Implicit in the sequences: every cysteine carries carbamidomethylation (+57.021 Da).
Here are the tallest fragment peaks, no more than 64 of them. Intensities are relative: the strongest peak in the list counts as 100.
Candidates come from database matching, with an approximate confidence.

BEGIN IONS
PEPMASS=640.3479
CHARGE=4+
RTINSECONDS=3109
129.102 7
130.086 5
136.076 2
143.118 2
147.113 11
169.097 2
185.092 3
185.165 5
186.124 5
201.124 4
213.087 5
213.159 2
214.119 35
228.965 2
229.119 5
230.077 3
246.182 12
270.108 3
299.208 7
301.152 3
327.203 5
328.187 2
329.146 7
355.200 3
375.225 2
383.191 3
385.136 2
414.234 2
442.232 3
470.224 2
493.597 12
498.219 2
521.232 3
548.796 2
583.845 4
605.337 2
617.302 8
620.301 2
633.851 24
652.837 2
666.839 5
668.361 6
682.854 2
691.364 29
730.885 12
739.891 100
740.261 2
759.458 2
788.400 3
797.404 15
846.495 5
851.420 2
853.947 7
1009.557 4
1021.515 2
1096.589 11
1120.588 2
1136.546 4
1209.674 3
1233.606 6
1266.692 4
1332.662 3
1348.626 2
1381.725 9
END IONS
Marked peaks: -
Top hit: no confident match
Precursor neutral mass: 2557.362 Da

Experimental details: Recorded for this sample: organism: Metallosphaera javensis; material: whole cells; treatment: none (host monoculture). Protease used: trypsin. Instrument = Orbitrap Exploris 480; fragmentation = HCD.